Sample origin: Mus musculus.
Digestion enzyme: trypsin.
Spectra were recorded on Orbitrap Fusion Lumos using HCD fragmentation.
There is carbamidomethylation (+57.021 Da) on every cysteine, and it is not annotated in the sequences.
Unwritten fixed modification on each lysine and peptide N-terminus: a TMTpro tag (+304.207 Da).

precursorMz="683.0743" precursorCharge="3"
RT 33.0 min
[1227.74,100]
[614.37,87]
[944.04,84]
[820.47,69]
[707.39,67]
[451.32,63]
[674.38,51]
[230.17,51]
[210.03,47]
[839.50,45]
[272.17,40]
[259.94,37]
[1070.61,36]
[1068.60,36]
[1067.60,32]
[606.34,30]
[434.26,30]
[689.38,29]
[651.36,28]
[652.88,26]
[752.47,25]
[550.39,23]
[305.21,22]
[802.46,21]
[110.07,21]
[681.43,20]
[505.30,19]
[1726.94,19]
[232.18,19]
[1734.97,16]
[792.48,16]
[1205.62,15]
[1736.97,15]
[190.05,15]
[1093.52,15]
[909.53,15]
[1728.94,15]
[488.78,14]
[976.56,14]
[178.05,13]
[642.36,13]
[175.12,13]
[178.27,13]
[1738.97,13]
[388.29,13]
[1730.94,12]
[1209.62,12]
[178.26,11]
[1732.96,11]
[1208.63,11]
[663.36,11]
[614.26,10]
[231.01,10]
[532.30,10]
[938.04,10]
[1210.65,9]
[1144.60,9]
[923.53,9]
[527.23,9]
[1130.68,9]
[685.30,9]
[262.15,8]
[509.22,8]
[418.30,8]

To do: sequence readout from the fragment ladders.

At charge 3+, a precursor m/z of 683.0743 gives a neutral mass of 2046.201 Da.

Series: y; read from: C-terminus; start: water plus a proton (19.018):
y1 451.32: +432.30 = K(+304.21)
y(n) 1130.68: +679.36 = an unread stretch
y(n) 1227.74: +97.06 = P
MH+ minus the last y ion: 819.47 = an unread stretch

b fragments, read from the N-terminus, starting with one proton (1.007):
b1 434.26: +433.25 = E with the terminal +304.21
b2 505.30: +71.04 = A
b3 606.34: +101.04 = T
b4 707.39: +101.05 = T
b5 820.47: +113.08 = L/I

That gives EATTLP<gap 679.36>K; these steps do not settle the rest. Mass does not tell L from I, so L stands for either.

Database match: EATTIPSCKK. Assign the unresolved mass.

- SC(cam)K(tmtpro): calculated 679.365, observed 679.36
Total: 2046.196 Da calculated, 2046.201 Da from the precursor.

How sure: 0.99
Peak annotations:
1227.74	y5
614.37	y5(2+)
820.47	b5
707.39	b4
451.32	y1
606.34	b3
434.26	b1
689.38	b4-18
305.21	cleaved tag
802.46	b5-18
505.30	b2
792.48	a5
1130.68	y4